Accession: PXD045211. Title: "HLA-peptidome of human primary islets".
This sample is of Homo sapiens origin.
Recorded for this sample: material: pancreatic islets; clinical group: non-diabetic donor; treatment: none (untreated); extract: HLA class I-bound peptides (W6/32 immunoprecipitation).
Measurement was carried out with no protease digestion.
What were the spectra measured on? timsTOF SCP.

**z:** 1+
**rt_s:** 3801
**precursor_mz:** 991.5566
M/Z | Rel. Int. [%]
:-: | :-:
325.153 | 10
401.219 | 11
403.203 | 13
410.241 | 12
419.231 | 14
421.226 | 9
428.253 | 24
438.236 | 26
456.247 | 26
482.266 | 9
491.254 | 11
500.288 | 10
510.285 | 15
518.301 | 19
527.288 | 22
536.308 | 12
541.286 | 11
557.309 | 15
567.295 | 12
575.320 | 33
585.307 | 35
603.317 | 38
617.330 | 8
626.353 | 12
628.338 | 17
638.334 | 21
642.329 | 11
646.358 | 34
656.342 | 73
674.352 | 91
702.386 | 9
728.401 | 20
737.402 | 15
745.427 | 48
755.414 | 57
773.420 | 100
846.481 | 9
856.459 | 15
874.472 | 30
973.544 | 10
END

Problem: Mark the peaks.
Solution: y5 at 536.308 | b5 at 456.247 | b6 at 603.317 | b7 at 674.352 | b8 at 773.420 | b9 at 874.472 | y5-H2O at 518.301 | b5-H2O at 438.236 | b6-H2O at 585.307 | b7-H2O at 656.342 | b8-H2O at 755.414 | b9-H2O at 856.459 | a5 at 428.253 | a6 at 575.320 | a7 at 646.358 | a8 at 745.427 | a9 at 846.481 | precursor-H2O at 973.544 | int. SLFA at 419.231 | int. PTSLFA at 617.330

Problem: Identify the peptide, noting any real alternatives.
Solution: GPTSLFAVTV, 99%

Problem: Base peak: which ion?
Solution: Ion: b8. m/z: 773.420. Corresponds to the first 8 residues (GPTSLFAV), charge 1+.

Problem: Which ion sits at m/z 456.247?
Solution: That's b5 at m/z 456.247, in other words the first 5 residues (GPTSL), charge 1+.

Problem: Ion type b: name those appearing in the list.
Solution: b5, b6, b7, b8 and b9.

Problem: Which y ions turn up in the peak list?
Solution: y5.